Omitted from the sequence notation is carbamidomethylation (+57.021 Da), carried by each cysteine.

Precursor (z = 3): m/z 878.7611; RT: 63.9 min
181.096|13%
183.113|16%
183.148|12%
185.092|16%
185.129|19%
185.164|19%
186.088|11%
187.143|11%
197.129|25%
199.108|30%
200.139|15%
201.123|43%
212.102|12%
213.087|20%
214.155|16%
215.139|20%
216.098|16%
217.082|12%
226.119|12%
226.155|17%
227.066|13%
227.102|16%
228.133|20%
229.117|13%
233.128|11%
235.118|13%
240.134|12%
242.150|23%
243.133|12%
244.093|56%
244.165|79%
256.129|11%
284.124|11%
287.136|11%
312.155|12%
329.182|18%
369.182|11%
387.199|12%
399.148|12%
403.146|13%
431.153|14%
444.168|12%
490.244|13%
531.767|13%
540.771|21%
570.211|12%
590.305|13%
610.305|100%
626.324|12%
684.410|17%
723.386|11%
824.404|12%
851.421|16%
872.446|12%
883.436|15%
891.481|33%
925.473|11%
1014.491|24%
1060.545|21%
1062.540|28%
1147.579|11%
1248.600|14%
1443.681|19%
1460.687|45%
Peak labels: {"610.305": "y5+", "723.386": "y6+", "891.481": "y8+", "1062.540": "y10+", "531.767": "y10++", "1248.600": "y12+", "1460.687": "y14+", "851.421": "y16++", "244.093": "b2+", "1443.681": "y14-NH3+", "227.066": "b2-NH3+", "431.153": "b4-NH3+", "216.098": "a2+", "284.124": "int(PDA)", "329.182": "int(SIQ)", "387.199": "int(WSI)", "399.148": "int(PDAD)", "490.244": "int(FGVW)", "570.211": "int(PDADGN)"}
First choice: DQFGVWSIQIPDADGNPAIPHNSR
Probability correct: 90%
Next best: n/a
PTMs: none
Theoretical neutral mass: 2633.2623 Da
Explained intensity: 37%
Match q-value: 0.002
Observed mass: 2633.261 Da
Residues the ladder does not order: D1-Q2, F3-I8, Q9-I10, P11-D12, A13-D14, G15-N16, P17-A18, P20-R24

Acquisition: Proteolytic enzyme: trypsin. Peptides were fragmented with HCD.